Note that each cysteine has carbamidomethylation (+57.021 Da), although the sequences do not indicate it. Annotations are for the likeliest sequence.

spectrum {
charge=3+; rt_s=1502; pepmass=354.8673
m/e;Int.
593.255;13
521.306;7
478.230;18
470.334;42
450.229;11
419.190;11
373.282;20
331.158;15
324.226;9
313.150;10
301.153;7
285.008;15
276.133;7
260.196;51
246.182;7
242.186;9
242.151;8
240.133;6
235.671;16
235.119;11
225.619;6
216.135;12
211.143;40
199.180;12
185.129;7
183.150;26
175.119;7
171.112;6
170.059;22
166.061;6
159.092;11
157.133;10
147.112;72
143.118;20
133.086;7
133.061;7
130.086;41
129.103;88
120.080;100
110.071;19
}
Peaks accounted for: 147.112 [y1]; 260.196 [y2]; 373.282 [y3]; 470.334 [y4]; 235.671 [y4 2+]; 216.135 [b2]; 331.158 [b3]; 478.230 [b4]; 593.255 [b5]; 129.103 [y1-H2O]; 130.086 [y1-NH3]; 242.186 [y2-H2O]; 313.150 [b3-H2O]; 450.229 [b8-NH3 2+]; 183.150 [int PL-CO]; 211.143 [int PL]; 324.226 [int PLL]; 120.080 [F immonium]
Match: SKDFDPLLK - 99%
Modifications: none | Monoisotopic mass: 1061.5757 Da | Precursor mass error: +4.1 ppm | Share of listed intensity explained: 73% | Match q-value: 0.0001 | Precursor neutral mass: 1061.580 Da | Residues the ladder does not order: S1-K2

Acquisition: Sample organism: Arabidopsis thaliana. Recorded for this sample: strain: Col-0; material: seedling nuclei; time: 15-day-old seedlings; medium: MS medium with 1% sucrose; extract: nuclear protein extract. Protein cleavage by trypsin. Instrument = Q Exactive Plus.